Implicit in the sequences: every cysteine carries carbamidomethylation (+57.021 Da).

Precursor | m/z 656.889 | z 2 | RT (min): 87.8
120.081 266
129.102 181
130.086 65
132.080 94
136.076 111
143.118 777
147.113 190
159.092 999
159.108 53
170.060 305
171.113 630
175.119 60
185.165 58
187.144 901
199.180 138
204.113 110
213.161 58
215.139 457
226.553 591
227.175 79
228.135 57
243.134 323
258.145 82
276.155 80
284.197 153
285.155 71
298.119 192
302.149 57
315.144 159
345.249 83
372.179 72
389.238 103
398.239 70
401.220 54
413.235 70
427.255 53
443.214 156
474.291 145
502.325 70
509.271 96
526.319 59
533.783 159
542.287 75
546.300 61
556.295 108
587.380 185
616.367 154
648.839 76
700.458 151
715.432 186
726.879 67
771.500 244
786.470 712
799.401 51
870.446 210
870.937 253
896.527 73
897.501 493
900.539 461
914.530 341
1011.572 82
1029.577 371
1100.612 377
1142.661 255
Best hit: AVLEEALIEVVK
Assignment confidence: firm
PTMs: none
Elemental formula: C60H105N13O19
Monoisotopic mass: 1311.7650 Da
Explained intensity: 33%
Cleavages seen: 9 of 11
Species: Fervidobacterium pennivorans
Peak annotations:
120.081 266 ?
129.102 181 y1-H2O
130.086 65 y1-NH3
132.080 94 ?
136.076 111 ?
143.118 777 a2
147.113 190 y1
159.092 999 ?
159.108 53 ?
170.060 305 ?
171.113 630 b2
175.119 60 ?
185.165 58 ?
187.144 901 ?
199.180 138 ?
204.113 110 ?
213.161 58 ?
215.139 457 ?
226.553 591 ?
227.175 79 ?
228.135 57 ?
243.134 323 ?
258.145 82 ?
276.155 80 ?
284.197 153 b3
285.155 71 ?
298.119 192 ?
302.149 57 ?
315.144 159 ?
345.249 83 y3
372.179 72 internal LEE
389.238 103 ?
398.239 70 ?
401.220 54 ?
413.235 70 b4
427.255 53 internal EALI
443.214 156 internal LEEA
474.291 145 y4
502.325 70 ?
509.271 96 ?
526.319 59 ?
533.783 159 ?
542.287 75 b5
546.300 61 ?
556.295 108 ?
587.380 185 y5
616.367 154 ?
648.839 76 ?
700.458 151 y6
715.432 186 ?
726.879 67 ?
771.500 244 y7
786.470 712 ?
799.401 51 ?
870.446 210 ?
870.937 253 ?
896.527 73 ?
897.501 493 ?
900.539 461 y8
914.530 341 ?
1011.572 82 y9-H2O
1029.577 371 y9
1100.612 377 ?
1142.661 255 y10
Apparently also in the isolation window: TLWQAVNLLEK (2+, m/z 657.87): b2 215.139, y2 276.155, y3 389.238, b3 401.220, y4 502.325, y5 616.367, y6 715.432, y7 786.470, y8 914.530, y9 1100.612

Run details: The analysed material came from Fervidobacterium pennivorans DSM 9078. Sample conditions: strain: DSM 9078; genome: CP003260. The enzyme used for digestion was trypsin. The mass spectrometer was Orbitrap Exploris 480.